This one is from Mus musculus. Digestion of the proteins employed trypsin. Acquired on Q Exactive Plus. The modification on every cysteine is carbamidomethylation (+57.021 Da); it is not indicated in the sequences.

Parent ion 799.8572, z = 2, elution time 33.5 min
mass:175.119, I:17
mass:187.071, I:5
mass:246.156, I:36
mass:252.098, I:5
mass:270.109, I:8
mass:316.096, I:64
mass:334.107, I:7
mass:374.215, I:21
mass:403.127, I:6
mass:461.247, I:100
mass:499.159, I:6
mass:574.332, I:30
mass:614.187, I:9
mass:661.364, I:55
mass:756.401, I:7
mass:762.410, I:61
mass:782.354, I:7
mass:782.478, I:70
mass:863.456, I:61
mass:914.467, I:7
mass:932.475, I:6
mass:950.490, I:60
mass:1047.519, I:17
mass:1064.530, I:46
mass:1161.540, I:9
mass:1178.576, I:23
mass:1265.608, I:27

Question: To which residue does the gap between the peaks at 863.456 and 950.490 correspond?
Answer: Delta = 87.034; match: serine (S) (residue mass 87.032).

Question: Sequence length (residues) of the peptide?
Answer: Length: 15 residues.

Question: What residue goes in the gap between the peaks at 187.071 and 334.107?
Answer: The difference is 147.036, which corresponds to methionine (M) with oxidation, residue mass 147.035.

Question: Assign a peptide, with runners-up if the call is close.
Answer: EGM[+15.9949]SNNSTTSISQAR, probability 99%

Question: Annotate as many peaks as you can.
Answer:
175.119 → y(1)+
187.071 → b(2)+
246.156 → y(2)+
270.109 → b(3)-CH4SO+
316.096 → b(3)-H2O+
334.107 → b(3)+
374.215 → y(3)+
403.127 → b(4)-H2O+
461.247 → y(4)+
574.332 → y(5)+
661.364 → y(6)+
762.410 → y(7)+
863.456 → y(8)+
932.475 → y(9)-H2O+
950.490 → y(9)+
1064.530 → y(10)+
1161.540 → y(11)-NH3+
1178.576 → y(11)+
1265.608 → y(12)+